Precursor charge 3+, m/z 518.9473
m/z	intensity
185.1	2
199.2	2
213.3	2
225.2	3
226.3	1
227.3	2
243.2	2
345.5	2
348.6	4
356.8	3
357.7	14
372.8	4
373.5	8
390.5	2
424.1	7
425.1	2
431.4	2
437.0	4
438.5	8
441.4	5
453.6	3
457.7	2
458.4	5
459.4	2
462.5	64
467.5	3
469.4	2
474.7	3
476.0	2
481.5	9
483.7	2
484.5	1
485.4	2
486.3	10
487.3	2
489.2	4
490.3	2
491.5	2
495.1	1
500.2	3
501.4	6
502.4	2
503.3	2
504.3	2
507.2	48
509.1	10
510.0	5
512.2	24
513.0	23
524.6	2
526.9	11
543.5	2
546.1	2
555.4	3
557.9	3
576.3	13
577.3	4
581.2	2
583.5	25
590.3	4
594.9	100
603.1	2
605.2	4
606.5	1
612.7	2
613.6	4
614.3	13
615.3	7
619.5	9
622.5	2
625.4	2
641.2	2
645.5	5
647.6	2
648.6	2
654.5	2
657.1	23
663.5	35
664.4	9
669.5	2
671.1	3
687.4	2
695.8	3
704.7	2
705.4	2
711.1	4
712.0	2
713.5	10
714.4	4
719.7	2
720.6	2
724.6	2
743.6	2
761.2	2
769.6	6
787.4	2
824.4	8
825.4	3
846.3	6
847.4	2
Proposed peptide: QNFLEPLHSLQTK
Est. probability: 99%
Mods: none
Elemental formula: C70H111N19O21
Error: -0.1 ppm
Explained intensity: 31%
Bond coverage: 6 of 12
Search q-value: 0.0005
Taxon: Bemisia tabaci
Interpreted peaks:
* 576.3 = y(5)
* 713.5 = y(6)
* 357.7 = y(6)(2+)
* 462.5 = y(8)(2+)
* 526.9 = y(9)(2+)
* 583.5 = y(10)(2+)
* 657.1 = y(11)(2+)
* 438.5 = y(11)(3+)
* 503.3 = b(4)
* 486.3 = b(4)-NH3
* 614.3 = b(5)-H2O
* 481.5 = b(8)-H2O(2+)
* 487.3 = b(4)-NH3+i
* 577.3 = y(5)+i
* 714.4 = y(6)+i

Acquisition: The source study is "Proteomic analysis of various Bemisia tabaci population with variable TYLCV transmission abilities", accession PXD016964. Biological source: Bemisia tabaci. Experimental condition: material: whole adult insects; medium: cotton seedlings. Proteins were subjected to digestion with trypsin. Instrument | LTQ Orbitrap Velos. Fragments were measured at unit resolution, so match them within 0.5 m/z.